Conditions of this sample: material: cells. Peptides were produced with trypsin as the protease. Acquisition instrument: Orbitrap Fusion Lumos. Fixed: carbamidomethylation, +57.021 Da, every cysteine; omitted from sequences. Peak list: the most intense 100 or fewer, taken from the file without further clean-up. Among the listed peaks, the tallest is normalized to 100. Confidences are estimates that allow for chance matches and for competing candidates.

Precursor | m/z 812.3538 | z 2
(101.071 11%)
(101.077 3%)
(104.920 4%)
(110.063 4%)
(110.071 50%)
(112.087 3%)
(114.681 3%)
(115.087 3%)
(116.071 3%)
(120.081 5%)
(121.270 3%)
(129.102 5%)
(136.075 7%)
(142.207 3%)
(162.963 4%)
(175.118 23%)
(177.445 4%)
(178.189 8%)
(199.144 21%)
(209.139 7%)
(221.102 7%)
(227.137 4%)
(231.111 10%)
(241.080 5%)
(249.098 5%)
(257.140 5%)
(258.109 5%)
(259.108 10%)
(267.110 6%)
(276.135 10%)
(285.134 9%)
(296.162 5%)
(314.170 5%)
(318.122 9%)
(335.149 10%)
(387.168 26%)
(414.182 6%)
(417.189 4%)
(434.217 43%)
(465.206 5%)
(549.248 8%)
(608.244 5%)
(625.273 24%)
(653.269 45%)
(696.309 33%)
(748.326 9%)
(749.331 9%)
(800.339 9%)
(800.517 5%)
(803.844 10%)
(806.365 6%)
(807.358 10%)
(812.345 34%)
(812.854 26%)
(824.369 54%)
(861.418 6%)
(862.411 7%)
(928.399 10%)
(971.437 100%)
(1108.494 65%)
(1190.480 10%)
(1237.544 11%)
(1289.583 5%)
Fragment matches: 175.12 -> y1+ | 335.15 -> y2+ | 434.22 -> y3+ | 549.25 -> y4+ | 696.31 -> y5+ | 824.37 -> y6+ | 971.44 -> y7+ | 1108.49 -> y8+ | 1237.54 -> y9+ | 259.11 -> b2+ | 387.17 -> b3+ | 653.27 -> b5+ | 800.34 -> b6+ | 928.40 -> b7+ | 1190.48 -> b9+ | 1289.58 -> b10+ | 318.12 -> y2-NH3+ | 417.19 -> y3-NH3+ | 806.37 -> y6-H2O+ | 807.36 -> y6-NH3+ | 748.33 -> y11-NH3++ | 231.11 -> a2+ | 625.27 -> a5+ | 803.84 -> p-NH3++ | 249.10 -> int. EH-H2O | 257.14 -> int. HF-CO | 258.11 -> int. QE | 267.11 -> int. EH | 276.14 -> int. FQ | 285.13 -> int. HF | 101.07 -> Q immonium | 110.07 -> H immonium | 112.09 -> R-NH3 immonium | 120.08 -> F immonium
Sequences that fit:
1) (pyro)-QFQEHFQFDVCR, probability 99%
Modified residues: cyclisation to pyroglutamate on the N-terminus
Elemental formula: C73H98N20O21S
Theoretical neutral mass: 1622.6936 Da
Precursor mass error: -0.3 ppm
Intensity explained: 76%
Bond coverage: 10 of 11
Measured neutral mass: 1622.693 Da
Order not shown by the fragments: Q1-F2